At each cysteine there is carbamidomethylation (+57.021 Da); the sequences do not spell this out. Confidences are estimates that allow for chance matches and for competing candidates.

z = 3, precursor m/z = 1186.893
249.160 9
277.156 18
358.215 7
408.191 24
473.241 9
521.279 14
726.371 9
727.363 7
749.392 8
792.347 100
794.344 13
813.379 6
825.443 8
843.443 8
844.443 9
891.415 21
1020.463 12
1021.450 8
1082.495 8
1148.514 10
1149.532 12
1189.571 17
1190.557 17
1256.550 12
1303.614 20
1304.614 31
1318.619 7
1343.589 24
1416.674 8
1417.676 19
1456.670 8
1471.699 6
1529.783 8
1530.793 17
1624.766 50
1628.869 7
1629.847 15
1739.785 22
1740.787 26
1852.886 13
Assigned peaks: y6 (792.347) | y7 (891.415) | y8 (1020.463) | y9 (1148.514) | y11 (1318.619) | b15 (1471.699)
Proposed peptides:
- GILSSQTENEGLANGPDVLETDGLQEVPLCSCR: tentative, 60%
Measured neutral mass: 3557.657 Da

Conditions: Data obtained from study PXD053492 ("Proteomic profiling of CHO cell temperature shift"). The sample is from Cricetulus griseus. Recorded for this sample: strain: CHO-K1 (monoclonal antibody producing); material: cells; medium: SFM-II; treatment: 37 °C (no shift). The protease here was trypsin. Fragment spectra were generated by HCD and measured on Orbitrap Eclipse.